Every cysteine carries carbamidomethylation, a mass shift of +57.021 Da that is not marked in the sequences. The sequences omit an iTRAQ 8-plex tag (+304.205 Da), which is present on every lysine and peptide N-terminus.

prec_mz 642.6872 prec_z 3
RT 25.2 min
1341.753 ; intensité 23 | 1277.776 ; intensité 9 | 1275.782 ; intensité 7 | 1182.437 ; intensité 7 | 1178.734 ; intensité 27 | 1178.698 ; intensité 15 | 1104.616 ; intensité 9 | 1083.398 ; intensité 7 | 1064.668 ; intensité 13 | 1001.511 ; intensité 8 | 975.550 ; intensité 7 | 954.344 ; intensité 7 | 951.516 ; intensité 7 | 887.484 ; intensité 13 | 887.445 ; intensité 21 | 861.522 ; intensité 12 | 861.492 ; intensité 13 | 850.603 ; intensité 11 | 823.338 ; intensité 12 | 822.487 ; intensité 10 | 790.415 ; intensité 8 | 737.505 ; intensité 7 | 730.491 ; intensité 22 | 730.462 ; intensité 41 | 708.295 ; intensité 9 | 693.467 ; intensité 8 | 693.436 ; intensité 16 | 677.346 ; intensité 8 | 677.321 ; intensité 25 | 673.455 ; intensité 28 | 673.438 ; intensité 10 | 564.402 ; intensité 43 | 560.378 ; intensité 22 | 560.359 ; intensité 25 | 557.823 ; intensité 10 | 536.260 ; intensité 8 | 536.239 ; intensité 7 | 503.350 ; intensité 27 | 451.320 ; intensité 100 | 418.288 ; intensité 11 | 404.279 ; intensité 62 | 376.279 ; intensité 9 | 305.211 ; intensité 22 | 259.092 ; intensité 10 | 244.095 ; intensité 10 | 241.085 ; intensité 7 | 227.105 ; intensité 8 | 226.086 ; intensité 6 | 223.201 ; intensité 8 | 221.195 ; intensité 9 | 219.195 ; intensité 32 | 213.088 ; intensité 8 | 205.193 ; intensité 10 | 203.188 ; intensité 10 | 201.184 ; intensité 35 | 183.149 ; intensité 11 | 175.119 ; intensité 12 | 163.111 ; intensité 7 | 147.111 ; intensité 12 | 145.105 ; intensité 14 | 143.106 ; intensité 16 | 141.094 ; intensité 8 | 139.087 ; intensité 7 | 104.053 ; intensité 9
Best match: VVGLGMNEEELK (almost certain, 99%)
Calculated mass: 1925.0753 Da | Precursor mass error: -18.4 ppm | Explained intensity: 42% | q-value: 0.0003 | Neutral mass: 1925.040 Da | Order taken from the database: none
Fragment assignments: imm(M) = 104.053, intact tag = 305.211, a1 = 376.279, b1 = 404.279, y1 = 451.320, b2 = 503.350, b3 = 560.378, y2 = 564.402, b4 = 673.455, y3 = 693.436, b5 = 730.462, y4 = 822.487, b6 = 861.522, y5 = 951.516, b7 = 975.550, b8 = 1104.616

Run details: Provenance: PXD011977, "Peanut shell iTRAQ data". The sample was obtained from Arachis hypogaea. Conditions of this sample: run type: fraction series; material: shell; extract: high-pH reversed-phase peptide fraction; itraq channels: mixed treatment conditions. Protein digestion was performed with trypsin. What were the spectra measured on? TripleTOF 5600.